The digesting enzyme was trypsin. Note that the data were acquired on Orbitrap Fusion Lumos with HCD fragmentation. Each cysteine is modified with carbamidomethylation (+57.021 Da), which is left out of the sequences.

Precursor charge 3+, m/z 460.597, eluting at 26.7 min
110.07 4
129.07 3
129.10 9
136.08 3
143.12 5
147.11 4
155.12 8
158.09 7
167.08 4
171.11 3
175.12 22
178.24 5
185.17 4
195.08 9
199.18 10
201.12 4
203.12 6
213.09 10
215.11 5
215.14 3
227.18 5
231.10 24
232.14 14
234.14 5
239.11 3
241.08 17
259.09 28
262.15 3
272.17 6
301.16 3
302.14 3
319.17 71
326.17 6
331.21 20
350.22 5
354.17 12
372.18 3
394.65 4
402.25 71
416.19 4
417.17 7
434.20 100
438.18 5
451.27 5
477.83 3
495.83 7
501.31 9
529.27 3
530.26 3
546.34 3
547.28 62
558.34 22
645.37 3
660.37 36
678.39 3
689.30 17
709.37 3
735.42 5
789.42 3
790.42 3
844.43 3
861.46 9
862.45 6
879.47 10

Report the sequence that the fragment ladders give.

At charge 3+, a precursor m/z of 460.597 gives a neutral mass of 1378.769 Da.

Stepping through the y ions from the C-terminus, beginning from water plus a proton (19.018):
y1 175.12: +156.10 = R
y2 232.14: +57.02 = G
y3 331.21: +99.07 = V
y4 402.25: +71.04 = A
y5 501.31: +99.06 = V
y6 558.34: +57.03 = G
y7 645.37: +87.03 = S
Gap between the last y ion and the whole peptide (MH+): 734.41 = a gap, not read here

b ions: N-terminus first, starting mass one proton (1.007):
b 350.22: +349.21 = a gap, not read here
b 451.27: +101.05 = T
b 678.39: +227.12 = possibly A + R, or L/I + N, or Q + V (order not shown)
b 735.42: +57.03 = G
b 879.47: +144.05 = possibly G + S (order not shown)

Result: {349.21}T{227.12}GSGVAVGR, incomplete where a mass is shown.

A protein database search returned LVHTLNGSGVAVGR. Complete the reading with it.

LVH accounts for the 349.21 gap (calc. 349.211).
LN accounts for the 227.12 gap (calc. 227.127).
Total: 1378.768 Da calculated, 1378.769 Da from the precursor.

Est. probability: 0.99
Matched peaks: 402.25 = y4, 558.34 = y6, 175.12 = y1, 331.21 = y3, 232.14 = y2, 879.47 = b9, 501.31 = y5, 861.46 = b9-18, 158.09 = y1-17, 862.45 = b9-17, 451.27 = b4, 350.22 = b3, 215.11 = y2-17, 735.42 = b7, 110.07 = H immonium, 185.17 = a2, 678.39 = b6, 645.37 = y7, 546.34 = b5-18
Looks chimeric with: EELLDGSR (2+, m/z 459.73): 259.09 = b2, 262.15 = y2, 319.17 = y3, 372.18 = b3, 434.20 = y4, 547.28 = y5, 660.37 = y6